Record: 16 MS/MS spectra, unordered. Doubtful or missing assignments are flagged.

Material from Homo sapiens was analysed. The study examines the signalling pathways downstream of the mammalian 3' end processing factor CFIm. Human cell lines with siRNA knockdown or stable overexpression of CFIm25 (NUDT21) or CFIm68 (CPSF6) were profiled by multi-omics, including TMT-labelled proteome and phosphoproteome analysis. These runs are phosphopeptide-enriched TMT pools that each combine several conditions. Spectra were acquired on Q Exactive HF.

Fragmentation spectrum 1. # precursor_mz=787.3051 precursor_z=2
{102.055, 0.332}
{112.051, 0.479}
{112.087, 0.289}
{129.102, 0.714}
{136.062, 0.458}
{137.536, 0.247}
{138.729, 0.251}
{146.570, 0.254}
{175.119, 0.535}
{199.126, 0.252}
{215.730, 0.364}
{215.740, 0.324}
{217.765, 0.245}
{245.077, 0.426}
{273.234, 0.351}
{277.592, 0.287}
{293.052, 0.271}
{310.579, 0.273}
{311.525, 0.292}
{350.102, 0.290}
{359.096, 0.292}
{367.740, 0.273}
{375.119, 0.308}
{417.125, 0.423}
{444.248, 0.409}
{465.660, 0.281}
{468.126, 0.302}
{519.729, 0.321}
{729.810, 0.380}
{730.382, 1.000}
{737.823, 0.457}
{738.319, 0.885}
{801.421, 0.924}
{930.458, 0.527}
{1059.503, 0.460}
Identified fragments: no ion series assigned
Peptide call: no confident match

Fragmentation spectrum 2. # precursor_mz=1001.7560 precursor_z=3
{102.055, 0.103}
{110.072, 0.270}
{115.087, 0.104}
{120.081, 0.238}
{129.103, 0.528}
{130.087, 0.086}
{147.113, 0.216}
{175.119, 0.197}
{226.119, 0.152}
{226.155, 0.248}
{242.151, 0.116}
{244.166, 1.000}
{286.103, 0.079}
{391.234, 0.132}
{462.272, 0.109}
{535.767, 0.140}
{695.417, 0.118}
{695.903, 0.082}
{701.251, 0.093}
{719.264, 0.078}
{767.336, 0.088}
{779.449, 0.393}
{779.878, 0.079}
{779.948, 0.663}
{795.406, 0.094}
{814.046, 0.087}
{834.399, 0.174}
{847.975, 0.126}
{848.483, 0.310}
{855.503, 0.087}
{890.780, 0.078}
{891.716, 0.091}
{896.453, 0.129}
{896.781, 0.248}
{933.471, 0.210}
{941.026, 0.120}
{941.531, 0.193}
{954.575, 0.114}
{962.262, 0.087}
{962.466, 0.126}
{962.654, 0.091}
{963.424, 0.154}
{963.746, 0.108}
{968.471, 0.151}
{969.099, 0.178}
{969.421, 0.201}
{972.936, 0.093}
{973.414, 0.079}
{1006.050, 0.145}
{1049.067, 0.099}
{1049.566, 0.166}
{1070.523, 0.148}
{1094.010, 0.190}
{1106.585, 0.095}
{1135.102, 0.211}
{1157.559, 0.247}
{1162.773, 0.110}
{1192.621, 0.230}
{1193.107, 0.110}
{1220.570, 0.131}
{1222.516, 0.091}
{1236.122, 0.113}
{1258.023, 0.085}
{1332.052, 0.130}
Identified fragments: no ion series assigned
Peptide call: none found

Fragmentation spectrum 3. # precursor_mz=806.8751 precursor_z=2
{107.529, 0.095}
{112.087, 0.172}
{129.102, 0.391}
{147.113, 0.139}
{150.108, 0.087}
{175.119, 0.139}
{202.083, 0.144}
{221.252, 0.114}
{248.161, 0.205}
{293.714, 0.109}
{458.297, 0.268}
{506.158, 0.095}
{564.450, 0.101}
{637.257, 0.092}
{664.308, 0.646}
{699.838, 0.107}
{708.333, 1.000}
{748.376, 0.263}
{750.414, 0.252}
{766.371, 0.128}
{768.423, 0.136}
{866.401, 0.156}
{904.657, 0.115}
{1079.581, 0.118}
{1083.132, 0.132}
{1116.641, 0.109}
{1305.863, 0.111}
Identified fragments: no ion series assigned
Peptide call: no confident match

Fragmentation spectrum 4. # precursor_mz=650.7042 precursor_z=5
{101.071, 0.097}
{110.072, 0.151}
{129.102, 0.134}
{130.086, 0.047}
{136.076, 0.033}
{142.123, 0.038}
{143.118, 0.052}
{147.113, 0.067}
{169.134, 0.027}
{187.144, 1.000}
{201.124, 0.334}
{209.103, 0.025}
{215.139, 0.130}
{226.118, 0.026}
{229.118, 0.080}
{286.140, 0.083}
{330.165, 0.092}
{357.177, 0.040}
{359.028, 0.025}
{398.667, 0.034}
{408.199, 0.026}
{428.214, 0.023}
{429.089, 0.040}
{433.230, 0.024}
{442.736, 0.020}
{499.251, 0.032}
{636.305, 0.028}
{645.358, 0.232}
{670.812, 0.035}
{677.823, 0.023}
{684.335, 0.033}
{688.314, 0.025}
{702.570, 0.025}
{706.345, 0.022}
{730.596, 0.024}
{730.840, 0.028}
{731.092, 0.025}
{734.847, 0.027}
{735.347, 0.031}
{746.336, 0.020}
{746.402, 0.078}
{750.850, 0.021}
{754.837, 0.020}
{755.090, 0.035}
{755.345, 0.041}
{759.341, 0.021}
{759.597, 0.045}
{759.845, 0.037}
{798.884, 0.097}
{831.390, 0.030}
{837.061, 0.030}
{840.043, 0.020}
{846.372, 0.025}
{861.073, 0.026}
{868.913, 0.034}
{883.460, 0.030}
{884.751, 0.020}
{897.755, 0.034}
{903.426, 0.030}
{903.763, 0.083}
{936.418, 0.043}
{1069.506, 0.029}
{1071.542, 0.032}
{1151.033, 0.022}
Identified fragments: no ion series assigned
Peptide call: unknown

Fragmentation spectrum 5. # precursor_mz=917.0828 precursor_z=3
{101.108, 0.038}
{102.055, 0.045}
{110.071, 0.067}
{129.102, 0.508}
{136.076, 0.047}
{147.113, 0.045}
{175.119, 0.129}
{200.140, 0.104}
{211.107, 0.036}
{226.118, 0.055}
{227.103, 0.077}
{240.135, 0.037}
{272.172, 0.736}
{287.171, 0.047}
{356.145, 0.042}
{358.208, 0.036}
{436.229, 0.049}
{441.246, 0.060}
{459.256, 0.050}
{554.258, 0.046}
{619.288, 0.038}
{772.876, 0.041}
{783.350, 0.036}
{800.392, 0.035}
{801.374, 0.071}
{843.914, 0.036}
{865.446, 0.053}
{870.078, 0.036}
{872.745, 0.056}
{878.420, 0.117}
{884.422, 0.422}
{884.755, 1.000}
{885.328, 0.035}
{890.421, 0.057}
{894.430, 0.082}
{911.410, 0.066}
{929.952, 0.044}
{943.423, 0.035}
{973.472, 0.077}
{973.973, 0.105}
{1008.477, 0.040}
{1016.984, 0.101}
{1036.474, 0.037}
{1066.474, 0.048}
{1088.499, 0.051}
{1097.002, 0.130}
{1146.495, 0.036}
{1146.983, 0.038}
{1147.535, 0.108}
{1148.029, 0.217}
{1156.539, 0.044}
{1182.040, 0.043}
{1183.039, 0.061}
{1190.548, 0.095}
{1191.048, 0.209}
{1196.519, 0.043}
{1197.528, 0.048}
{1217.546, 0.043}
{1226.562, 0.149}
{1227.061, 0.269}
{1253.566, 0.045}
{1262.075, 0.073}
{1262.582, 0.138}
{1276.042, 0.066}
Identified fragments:
* 175.119 = y1
* 272.172 = y2
* 783.350 = y6
* 943.423 = y17²⁺
* 1196.519 = y22²⁺
* 200.140 = b2
* 287.171 = b3
* 358.208 = b4
* 459.256 = b5
* 619.288 = b6
* 1036.474 = b11
* 554.258 = b12²⁺
* 436.229 = y7-H3PO4²⁺
* 772.876 = y14-H3PO4²⁺
* 843.914 = y16-H3PO4²⁺
* 894.430 = y17-H3PO4²⁺
* 929.952 = y18-H3PO4²⁺
* 973.472 = y19-H3PO4²⁺
* 1016.984 = y20-H3PO4²⁺
* 1097.002 = y21-H3PO4²⁺
* 1183.039 = y23-H3PO4²⁺
* 1226.562 = y24-H3PO4²⁺
* 1262.075 = y25-H3PO4²⁺
* 441.246 = b5-H2O
* 1190.548 = b24-H3PO4²⁺
* 101.108 = a1
* 1008.477 = a11
* 884.422 = precursor-H3PO4³⁺
* 911.410 = precursor-NH3³⁺
* 102.055 = E immonium
* 884.755 = precursor-H3PO4³⁺ iso1
* 973.973 = y19-H3PO4²⁺ iso1
* 1191.048 = b24-H3PO4²⁺ iso1
* 1227.061 = y24-H3PO4²⁺ iso1
* 1262.582 = y25-H3PO4²⁺ iso1
Peptide call: KASATC(+57.02)SSATAAASSGLEEWTSRS(+79.97)PR (0.85); KASATC(+57.02)SSATAAASSGLEEWT(+79.97)SRSPR (0.05); KASATC(+57.02)SSATAAASSGLEEWTS(+79.97)RSPR (0.05)

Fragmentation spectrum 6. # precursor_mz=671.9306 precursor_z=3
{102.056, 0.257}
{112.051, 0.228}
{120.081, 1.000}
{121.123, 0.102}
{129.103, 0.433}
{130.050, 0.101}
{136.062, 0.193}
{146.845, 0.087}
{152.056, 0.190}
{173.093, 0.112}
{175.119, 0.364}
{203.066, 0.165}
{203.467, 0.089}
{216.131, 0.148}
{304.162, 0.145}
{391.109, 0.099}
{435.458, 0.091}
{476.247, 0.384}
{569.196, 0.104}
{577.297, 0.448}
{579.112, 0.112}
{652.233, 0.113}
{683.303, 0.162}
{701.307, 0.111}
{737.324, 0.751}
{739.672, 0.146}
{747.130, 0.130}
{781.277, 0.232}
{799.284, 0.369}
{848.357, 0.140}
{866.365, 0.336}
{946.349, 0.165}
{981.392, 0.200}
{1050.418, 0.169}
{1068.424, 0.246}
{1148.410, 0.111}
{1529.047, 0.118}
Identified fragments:
* 175.119 = y1
* 304.162 = y2
* 476.247 = y4
* 577.297 = y5
* 737.324 = y6
* 866.365 = y7
* 981.392 = y8
* 1068.424 = y9
* 216.131 = b2
* 569.196 = b5
* 799.284 = b7
* 946.349 = b8
* 1148.410 = b10
* 652.233 = b6-H2O
* 701.307 = b7-H3PO4
* 781.277 = b7-H2O
* 173.093 = int. TA
* 203.066 = int. SD
* 102.056 = E immonium
* 120.081 = F immonium
Peptide call: KSS(+79.97)ADTEFSDEC(+57.02)TTAER (0.70); KS(+79.97)SADTEFSDEC(+57.02)TTAER (0.25)

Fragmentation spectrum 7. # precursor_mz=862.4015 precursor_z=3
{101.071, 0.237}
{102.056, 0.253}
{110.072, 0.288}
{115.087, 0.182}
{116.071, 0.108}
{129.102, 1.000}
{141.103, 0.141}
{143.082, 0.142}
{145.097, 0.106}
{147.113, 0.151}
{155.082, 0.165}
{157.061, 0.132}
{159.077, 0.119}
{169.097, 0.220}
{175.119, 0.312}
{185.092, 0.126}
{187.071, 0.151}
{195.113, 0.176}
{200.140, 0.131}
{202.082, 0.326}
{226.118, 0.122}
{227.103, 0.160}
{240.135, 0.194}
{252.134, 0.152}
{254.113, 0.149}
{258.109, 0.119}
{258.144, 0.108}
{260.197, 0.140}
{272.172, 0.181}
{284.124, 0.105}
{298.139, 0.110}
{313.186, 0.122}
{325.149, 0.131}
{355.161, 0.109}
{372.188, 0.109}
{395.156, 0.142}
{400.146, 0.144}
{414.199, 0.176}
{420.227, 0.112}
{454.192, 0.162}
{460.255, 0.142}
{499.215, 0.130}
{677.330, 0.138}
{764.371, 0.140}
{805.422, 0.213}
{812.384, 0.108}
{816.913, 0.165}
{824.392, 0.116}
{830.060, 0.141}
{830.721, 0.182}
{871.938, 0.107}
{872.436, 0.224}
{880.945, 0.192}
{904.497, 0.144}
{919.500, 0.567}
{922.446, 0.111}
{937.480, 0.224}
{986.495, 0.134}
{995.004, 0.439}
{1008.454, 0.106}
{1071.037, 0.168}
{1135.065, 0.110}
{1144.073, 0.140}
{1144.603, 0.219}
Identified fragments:
* 147.113 = y1
* 260.197 = y2
* 420.227 = y3
* 677.330 = y5
* 805.422 = y6
* 904.497 = y7
* 816.913 = y13²⁺
* 880.945 = y14²⁺
* 937.480 = y15²⁺
* 995.004 = y16²⁺
* 202.082 = b2
* 129.102 = y1-H2O
* 871.938 = y14-H2O²⁺
* 872.436 = y14-NH3²⁺
* 400.146 = b4-H3PO4
* 499.215 = b5-H3PO4
* 101.071 = Q immonium
* 102.056 = E immonium
Peptide call: SNES(+79.97)VDIQDQEEKVVKQEC(+57.02)IK (0.80); S(+79.97)NESVDIQDQEEKVVKQEC(+57.02)IK (0.20)

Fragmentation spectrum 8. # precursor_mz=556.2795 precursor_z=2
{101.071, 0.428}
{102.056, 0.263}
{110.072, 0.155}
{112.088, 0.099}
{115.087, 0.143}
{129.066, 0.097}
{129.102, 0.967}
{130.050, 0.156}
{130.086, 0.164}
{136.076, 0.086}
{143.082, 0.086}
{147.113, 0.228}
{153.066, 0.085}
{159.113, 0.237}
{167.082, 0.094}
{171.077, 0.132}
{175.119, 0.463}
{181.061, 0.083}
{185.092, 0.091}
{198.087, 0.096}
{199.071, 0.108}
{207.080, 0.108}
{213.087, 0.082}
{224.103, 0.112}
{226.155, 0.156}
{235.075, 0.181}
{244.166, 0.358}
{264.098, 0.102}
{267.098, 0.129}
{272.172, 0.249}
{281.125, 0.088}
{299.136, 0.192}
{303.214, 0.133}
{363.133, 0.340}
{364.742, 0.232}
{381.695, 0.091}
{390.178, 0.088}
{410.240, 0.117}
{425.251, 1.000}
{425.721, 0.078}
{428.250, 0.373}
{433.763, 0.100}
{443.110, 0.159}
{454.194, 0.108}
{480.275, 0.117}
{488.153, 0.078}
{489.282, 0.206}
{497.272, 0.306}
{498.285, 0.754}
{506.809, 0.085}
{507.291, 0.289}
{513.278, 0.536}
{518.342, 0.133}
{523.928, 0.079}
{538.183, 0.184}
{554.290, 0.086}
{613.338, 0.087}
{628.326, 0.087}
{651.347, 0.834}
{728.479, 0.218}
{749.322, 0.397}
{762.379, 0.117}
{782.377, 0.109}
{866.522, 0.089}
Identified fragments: no ion series assigned
Peptide call: no peptide assigned

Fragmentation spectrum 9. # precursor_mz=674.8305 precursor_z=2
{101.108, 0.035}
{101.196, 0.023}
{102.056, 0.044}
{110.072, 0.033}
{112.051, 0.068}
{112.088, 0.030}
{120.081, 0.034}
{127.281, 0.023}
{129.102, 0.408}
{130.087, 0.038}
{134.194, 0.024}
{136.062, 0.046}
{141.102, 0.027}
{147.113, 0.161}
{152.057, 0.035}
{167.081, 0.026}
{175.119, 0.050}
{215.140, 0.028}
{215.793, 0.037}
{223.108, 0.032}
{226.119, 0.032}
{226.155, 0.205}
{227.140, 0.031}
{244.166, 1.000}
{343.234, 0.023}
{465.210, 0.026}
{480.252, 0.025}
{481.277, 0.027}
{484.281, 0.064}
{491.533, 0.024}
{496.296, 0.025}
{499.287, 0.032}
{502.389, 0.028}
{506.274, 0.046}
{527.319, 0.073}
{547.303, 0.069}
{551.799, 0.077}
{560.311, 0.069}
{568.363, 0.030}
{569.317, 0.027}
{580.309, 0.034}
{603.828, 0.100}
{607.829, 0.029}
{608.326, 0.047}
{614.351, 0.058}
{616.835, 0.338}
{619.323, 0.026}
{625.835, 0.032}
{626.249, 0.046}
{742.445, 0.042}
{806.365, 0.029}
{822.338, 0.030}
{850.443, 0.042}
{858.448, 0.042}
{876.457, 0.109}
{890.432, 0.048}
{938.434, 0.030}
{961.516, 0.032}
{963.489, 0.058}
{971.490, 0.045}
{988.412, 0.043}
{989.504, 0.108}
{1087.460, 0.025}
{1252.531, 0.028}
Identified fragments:
* 147.113 = y1
* 244.166 = y2
* 343.234 = y3
* 527.319 = y5
* 614.351 = y6
* 742.445 = y7
* 484.281 = y9²⁺
* 822.338 = b7
* 129.102 = y1-H2O
* 130.087 = y1-NH3
* 226.155 = y2-H2O
* 227.140 = y2-NH3
* 569.317 = y11-H3PO4²⁺
* 988.412 = b9-H2O
* 625.835 = precursor-H3PO4²⁺
* 101.108 = K immonium
Peptide call: (+42.01)-ATS(+79.97)PQKSPSVPK (0.65); (+42.01)-AT(+79.97)SPQKSPSVPK (0.35)

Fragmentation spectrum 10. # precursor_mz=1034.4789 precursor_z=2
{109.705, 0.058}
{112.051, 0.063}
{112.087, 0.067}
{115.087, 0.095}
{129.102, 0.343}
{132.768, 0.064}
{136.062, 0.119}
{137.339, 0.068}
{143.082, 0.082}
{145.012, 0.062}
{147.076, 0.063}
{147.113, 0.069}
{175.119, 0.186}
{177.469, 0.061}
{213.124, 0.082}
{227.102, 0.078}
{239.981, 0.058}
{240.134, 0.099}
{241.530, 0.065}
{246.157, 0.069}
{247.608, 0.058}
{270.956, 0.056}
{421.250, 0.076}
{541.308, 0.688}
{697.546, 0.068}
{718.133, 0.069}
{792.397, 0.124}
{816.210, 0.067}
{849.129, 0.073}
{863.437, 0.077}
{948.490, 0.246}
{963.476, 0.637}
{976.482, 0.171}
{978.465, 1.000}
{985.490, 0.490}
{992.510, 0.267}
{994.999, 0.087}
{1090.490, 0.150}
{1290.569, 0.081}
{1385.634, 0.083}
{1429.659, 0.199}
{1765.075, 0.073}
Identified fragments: no ion series assigned
Peptide call: not identified

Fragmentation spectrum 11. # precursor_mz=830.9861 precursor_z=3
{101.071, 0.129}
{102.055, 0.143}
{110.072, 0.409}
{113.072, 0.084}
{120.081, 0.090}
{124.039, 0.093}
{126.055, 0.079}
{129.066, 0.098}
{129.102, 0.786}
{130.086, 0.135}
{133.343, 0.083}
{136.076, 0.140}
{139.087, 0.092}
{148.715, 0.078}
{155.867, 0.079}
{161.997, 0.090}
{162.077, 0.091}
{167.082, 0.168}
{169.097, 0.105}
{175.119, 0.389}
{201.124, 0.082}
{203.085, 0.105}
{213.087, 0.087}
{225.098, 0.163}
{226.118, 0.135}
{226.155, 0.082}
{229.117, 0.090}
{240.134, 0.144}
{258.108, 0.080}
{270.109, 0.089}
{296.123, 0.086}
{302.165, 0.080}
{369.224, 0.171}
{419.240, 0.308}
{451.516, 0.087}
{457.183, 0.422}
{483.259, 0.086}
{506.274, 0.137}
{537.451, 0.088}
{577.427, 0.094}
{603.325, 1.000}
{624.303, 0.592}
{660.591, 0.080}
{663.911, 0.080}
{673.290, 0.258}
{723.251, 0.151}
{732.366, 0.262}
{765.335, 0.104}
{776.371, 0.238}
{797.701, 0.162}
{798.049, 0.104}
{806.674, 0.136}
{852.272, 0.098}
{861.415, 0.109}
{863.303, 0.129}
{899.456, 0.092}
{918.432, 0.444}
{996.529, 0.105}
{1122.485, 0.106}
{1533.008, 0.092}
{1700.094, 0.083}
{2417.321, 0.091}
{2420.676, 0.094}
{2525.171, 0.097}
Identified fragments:
* 175.119 = y1
* 419.240 = y3
* 506.274 = y4
* 603.325 = y5
* 302.165 = y5²⁺
* 732.366 = y6
* 861.415 = y7
* 918.432 = y8
* 1122.485 = y10
* 225.098 = b2
* 723.251 = b6
* 457.183 = b4-H3PO4
* 863.303 = b8-H2O
* 101.071 = int. AG-CO
* 129.066 = int. AG
* 169.097 = int. PA
* 226.118 = int. PAG
* 102.055 = E immonium
* 110.072 = H immonium
* 120.081 = F immonium
* 136.076 = Y immonium
Peptide call: HSS(+79.97)YPAGTEDDEGM(+15.99)GEEPSPFR (0.85); HSSY(+79.97)PAGTEDDEGM(+15.99)GEEPSPFR (0.05)

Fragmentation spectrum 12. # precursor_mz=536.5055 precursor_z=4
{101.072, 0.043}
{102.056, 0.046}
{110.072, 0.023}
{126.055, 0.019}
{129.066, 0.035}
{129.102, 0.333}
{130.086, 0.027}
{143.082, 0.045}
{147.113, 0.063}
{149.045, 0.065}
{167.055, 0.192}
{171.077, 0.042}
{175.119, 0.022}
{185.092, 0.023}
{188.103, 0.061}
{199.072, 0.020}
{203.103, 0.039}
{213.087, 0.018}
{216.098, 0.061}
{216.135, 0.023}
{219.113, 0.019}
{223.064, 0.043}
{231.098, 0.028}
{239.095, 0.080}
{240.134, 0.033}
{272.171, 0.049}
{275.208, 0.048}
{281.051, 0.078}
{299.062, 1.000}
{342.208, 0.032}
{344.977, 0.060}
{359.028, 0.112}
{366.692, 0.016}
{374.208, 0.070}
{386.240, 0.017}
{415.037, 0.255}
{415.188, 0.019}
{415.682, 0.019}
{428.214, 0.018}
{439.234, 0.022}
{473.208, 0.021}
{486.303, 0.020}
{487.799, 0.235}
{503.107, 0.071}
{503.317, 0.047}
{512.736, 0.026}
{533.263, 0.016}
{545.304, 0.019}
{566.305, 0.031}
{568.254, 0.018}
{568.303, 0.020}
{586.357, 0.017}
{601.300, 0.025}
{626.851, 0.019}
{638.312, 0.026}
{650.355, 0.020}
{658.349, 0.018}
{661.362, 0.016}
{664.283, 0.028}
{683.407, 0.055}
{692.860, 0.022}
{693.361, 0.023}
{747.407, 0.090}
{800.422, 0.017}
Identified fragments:
* 147.113 = y1
* 275.208 = y2
* 503.317 = y4
* 650.355 = y5
* 747.407 = y6
* 374.208 = y6²⁺
* 545.304 = y9²⁺
* 658.349 = y11²⁺
* 439.234 = y11³⁺
* 216.098 = b2
* 129.102 = y1-H2O
* 130.086 = y1-NH3
* 386.240 = y3-H2O
* 586.357 = y5-CH4SO
* 683.407 = y6-CH4SO
* 342.208 = y6-CH4SO²⁺
* 692.860 = y12-H3PO4²⁺
* 800.422 = y14-H3PO4²⁺
* 199.072 = b2-NH3
* 188.103 = a2
* 102.056 = E immonium
* 693.361 = y12-H3PO4²⁺ iso1
Peptide call: NTETSKS(+79.97)PEKDVPM(+15.99)VEKK (0.95)

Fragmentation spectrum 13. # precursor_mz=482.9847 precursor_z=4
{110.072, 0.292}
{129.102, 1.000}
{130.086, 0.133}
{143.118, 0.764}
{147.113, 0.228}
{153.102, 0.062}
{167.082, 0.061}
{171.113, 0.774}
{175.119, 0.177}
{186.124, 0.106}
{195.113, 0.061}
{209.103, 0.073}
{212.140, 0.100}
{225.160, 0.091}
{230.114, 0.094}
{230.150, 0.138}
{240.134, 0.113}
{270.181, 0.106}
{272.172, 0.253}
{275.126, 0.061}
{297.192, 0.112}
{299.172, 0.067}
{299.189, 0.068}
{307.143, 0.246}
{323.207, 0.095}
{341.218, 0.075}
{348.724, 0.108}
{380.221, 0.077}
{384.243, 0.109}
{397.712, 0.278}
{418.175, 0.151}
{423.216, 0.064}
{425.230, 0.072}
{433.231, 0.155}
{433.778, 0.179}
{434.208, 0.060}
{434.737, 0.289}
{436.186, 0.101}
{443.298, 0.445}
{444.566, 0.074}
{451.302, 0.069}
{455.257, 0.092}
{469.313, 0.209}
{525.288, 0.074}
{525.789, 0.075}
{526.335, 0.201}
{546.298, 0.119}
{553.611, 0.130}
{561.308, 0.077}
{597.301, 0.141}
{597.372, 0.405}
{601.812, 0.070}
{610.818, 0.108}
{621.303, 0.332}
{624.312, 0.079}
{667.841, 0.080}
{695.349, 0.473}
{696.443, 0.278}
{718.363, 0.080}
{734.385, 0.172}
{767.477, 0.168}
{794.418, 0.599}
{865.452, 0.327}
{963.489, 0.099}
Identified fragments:
* 147.113 = y1
* 307.143 = y2
* 436.186 = y3
* 621.303 = y5
* 734.385 = y6
* 963.489 = y8
* 546.298 = y9²⁺
* 610.818 = y10²⁺
* 667.841 = y11²⁺
* 718.363 = y12²⁺
* 230.150 = b2
* 129.102 = y1-H2O
* 130.086 = y1-NH3
* 418.175 = y3-H2O
* 423.216 = y7-NH3²⁺
* 601.812 = y10-H2O²⁺
* 212.140 = b2-H2O
* 299.172 = b3-H3PO4
Peptide call: KTS(+79.97)PTNEKTQLGKEC(+57.02)K (0.90)

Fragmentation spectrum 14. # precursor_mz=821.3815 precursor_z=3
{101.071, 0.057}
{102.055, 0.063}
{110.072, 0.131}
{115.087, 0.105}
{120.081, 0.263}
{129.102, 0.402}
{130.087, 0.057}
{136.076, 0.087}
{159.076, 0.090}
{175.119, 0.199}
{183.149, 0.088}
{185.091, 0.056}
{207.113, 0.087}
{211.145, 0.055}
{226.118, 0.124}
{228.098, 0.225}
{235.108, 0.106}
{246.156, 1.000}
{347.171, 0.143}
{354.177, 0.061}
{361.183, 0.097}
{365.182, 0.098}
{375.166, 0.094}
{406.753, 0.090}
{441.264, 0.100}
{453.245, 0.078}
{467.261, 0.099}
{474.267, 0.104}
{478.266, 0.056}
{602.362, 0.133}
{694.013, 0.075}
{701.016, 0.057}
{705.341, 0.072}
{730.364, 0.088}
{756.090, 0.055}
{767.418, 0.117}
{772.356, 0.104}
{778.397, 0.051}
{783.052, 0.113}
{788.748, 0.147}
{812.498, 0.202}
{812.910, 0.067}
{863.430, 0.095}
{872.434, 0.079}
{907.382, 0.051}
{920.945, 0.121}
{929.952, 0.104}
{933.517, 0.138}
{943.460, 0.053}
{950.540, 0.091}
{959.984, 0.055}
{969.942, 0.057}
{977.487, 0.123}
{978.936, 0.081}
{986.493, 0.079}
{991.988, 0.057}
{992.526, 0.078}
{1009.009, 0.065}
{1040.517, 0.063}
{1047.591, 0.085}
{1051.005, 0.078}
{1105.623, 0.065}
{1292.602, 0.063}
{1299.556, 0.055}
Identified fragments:
* 175.119 = y1
* 246.156 = y2
* 361.183 = y3
* 474.267 = y4
* 602.362 = y5
* 812.498 = y7
* 406.753 = y7²⁺
* 978.936 = y17²⁺
* 159.076 = b2
* 1299.556 = b12
* 441.264 = y8-H3PO4²⁺
* 778.397 = y14-H3PO4²⁺
* 872.434 = y16-H3PO4²⁺
* 929.952 = y17-H3PO4²⁺
* 969.942 = y17-H2O²⁺
* 986.493 = y18-H3PO4²⁺
* 228.098 = b3-H2O
* 375.166 = b4-H2O
* 183.149 = int. PL-CO
* 185.091 = int. SP
* 207.113 = int. SF-CO
* 211.145 = int. PL
* 235.108 = int. SF
* 120.081 = F immonium
Peptide call: ASSFLDTSKDC(+57.02)SPSS(+79.97)PLKLDAR (0.90)

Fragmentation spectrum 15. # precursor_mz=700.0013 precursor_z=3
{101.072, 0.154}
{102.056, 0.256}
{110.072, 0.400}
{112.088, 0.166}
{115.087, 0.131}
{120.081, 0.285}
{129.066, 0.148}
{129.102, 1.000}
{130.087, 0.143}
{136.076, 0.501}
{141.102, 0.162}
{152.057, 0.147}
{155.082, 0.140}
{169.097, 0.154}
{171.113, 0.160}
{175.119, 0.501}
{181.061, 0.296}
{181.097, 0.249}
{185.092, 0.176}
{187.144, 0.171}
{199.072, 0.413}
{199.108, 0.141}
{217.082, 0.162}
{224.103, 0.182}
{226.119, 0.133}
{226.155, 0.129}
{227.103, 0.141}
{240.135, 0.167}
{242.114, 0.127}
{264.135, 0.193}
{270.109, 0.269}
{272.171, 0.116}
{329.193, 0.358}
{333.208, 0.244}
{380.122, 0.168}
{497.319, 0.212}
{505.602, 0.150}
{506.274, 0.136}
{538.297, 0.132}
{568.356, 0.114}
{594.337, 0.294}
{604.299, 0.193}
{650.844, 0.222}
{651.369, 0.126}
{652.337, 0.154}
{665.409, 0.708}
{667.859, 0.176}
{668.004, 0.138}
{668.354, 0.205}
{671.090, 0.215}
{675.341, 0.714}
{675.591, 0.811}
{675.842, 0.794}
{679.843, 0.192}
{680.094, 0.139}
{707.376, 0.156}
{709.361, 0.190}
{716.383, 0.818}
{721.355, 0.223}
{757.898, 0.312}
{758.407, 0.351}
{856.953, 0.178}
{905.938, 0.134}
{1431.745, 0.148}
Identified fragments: no ion series assigned
Peptide call: unidentified

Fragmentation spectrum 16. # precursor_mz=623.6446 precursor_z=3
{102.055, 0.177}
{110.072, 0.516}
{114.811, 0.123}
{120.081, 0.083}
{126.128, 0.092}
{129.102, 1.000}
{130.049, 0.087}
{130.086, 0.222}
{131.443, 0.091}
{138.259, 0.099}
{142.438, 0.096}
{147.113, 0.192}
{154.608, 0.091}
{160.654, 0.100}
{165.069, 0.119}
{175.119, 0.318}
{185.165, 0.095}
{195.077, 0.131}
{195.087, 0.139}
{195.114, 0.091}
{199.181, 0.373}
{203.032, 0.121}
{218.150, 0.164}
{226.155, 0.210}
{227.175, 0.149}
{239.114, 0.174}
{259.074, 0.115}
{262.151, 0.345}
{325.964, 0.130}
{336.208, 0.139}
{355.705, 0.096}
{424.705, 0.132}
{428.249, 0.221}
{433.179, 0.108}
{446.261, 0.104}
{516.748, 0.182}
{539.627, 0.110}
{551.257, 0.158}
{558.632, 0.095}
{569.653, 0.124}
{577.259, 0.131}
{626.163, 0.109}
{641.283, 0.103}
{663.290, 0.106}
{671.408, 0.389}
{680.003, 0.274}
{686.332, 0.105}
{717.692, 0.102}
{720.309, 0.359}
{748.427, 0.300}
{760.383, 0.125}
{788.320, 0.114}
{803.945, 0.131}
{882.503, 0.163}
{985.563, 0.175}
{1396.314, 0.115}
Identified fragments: no ion series assigned
Peptide call: no peptide assigned